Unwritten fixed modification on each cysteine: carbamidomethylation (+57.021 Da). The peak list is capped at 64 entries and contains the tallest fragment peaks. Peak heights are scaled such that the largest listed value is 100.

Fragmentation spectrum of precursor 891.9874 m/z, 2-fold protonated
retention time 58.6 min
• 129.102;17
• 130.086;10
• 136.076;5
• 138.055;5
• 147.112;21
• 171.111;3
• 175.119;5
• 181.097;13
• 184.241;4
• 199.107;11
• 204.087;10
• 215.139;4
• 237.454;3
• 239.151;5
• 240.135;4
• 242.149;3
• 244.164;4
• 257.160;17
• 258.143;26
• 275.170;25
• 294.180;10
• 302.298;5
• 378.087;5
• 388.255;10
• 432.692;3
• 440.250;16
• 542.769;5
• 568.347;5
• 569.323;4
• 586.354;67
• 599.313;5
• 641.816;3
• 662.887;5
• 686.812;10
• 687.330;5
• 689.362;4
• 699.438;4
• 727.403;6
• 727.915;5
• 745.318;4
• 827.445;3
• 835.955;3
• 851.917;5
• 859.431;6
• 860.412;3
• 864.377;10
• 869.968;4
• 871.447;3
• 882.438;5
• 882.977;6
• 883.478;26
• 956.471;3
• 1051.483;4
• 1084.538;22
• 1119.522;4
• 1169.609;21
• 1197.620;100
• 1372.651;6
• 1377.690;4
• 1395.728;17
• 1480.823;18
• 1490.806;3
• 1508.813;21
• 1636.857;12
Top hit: ITDENRINGALPTIQK
Reliability: firm, 99%
Modifications: none
Formula: C76H131N23O26
Matched intensity: 72%
Bond coverage: 9 of 15
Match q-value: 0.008
Neutral mass: 1781.960 Da
Residues the ladder does not order: I1-T2, N5-N8, G9-A10, P12-T13
Ion assignments:
1197.620: b(11)+
586.354: y(5)+
883.478: parent-NH3++
258.143: y(2)-NH3+
275.170: y(2)+
1084.538: b(10)+
147.112: y(1)+
1508.813: b(14)+
129.102: y(1)-H2O+
1395.728: b(13)+
257.160: y(2)-H2O+
440.250: int(PTIQ)
181.097: int(PT-H2O)
1636.857: b(15)+
199.107: int(PT)
388.255: y(3)+
130.086: y(1)-NH3+
882.977: parent-H2O++
727.403: y(13)++
599.313: b(11)++
542.769: b(10)++
662.887: y(12)++
568.347: y(5)-H2O+
699.438: y(6)+
689.362: b(13)-H2O++
215.139: b(2)+
569.323: y(5)-NH3+
956.471: b(8)+
1490.806: b(14)-H2O+
242.149: int(IQ)
171.111: int(PT-CO)

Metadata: For digestion, trypsin was used.